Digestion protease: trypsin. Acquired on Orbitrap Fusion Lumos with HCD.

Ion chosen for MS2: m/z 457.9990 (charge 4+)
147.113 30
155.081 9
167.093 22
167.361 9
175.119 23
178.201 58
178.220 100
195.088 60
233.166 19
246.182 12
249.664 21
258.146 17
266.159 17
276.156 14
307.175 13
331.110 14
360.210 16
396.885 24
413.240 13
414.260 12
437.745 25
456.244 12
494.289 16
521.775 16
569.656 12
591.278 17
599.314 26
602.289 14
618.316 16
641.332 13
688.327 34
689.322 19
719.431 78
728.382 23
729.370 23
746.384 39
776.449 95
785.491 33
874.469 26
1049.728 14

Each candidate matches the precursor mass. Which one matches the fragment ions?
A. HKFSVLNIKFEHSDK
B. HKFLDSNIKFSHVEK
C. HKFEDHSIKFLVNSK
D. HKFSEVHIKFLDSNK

(B)
The counts of b and y ions that match are 3 for A, 11 for B, 2 for C and 3 for D.

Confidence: near certain, 99%
Ions assigned: y1 at 147.113, y2 at 276.156, y5 at 599.314, y6 at 746.384, y7 at 874.469, y7++ at 437.745, y8++ at 494.289, y10+++ at 396.885, b2 at 266.159, b5 at 641.332, b6 at 728.382, y2-H2O at 258.146, y6-NH3 at 729.370